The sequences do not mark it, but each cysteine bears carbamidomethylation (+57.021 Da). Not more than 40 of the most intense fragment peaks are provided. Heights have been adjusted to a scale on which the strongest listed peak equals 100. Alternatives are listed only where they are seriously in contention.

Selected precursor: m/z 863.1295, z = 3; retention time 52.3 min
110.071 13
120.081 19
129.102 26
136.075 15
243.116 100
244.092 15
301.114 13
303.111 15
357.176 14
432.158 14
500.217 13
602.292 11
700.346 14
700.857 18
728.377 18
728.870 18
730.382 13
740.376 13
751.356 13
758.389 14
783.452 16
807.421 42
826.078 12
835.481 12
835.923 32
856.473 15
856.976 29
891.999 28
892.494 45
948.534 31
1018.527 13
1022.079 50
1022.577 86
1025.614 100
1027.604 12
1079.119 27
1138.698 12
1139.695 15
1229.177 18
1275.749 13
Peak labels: y9 (1025.614), y10 +L (1138.698), y11 +H (1275.749), y15++ (856.473), y16++ +A (891.999), y17++ +L (948.534), y18++ +F (1022.079), b3 +MGN (303.111), b4 +E (432.158), int(GNE) (301.114), int(NEL) (357.176), Imm-H (110.071), Imm-F (120.081), y15++ iso1 (856.976), y16++ iso1 (892.494), y18++ iso1 (1022.577), y10 iso1 (1139.695)
Suggested sequence: MGNELFLAFTTSHLPLAEQKLAR [very likely]
Modified residues: none
Error: +1.5 ppm
Intensity explained: 51%
Stretches of unproven order: M1-N3, F9-S12, P15-R23

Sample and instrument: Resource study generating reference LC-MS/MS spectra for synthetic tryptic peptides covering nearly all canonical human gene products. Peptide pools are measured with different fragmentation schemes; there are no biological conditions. Sample conditions: run type: standard. The peptide ions were fragmented by HCD. Sample: chemically synthesised peptides.